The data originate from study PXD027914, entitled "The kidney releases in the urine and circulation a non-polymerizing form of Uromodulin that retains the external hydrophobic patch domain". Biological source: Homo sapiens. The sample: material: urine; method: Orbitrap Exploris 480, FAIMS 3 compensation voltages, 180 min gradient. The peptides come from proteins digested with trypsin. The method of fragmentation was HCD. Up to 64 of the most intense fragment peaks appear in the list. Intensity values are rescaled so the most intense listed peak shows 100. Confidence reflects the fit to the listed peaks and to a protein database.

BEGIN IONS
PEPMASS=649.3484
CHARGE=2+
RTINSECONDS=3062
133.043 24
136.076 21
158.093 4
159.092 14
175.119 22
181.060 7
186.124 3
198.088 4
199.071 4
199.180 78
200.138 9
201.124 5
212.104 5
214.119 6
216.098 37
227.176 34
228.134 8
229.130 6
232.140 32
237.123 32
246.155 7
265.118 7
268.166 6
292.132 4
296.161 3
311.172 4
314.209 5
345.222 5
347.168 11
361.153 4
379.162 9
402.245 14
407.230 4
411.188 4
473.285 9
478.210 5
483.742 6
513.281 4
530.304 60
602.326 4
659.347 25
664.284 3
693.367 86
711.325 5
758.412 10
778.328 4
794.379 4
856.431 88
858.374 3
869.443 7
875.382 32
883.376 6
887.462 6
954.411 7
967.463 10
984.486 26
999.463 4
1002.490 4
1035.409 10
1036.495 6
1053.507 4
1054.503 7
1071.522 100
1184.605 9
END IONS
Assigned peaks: y10 at 1071.522; y8 at 856.431; y7 at 693.367; a2 at 199.180; y6 at 530.304; int(SQ) at 216.098; b2 at 227.176; y9 at 984.486; y1 at 175.119; imm(Y) at 136.076; y4 at 402.245; y9-17 at 967.463; y5 at 473.285; y11 at 1184.605; int(SQY) at 379.162; int(AGV) at 228.134; y10-17 at 1054.503; y2 at 246.155; y2-17 at 229.130; b3 at 314.209; int(LS) at 201.124; y3 at 345.222; y1-17 at 158.093; y10-18 at 1053.507; y6-17 at 513.281; int(SQY-18) at 361.153; int(QY) at 292.132; int(SQ-18) at 198.088
Possible sequences:
- LLSQYYGAGVAR: firm
Molecular formula: C59H92N16O17; Precursor error: -0.3 ppm; Share of listed intensity explained: 67%; Backbone bonds with an ion: 11 of 11; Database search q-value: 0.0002; Organism: Homo sapiens; Neutral mass: 1296.682 Da; Order taken from the database: none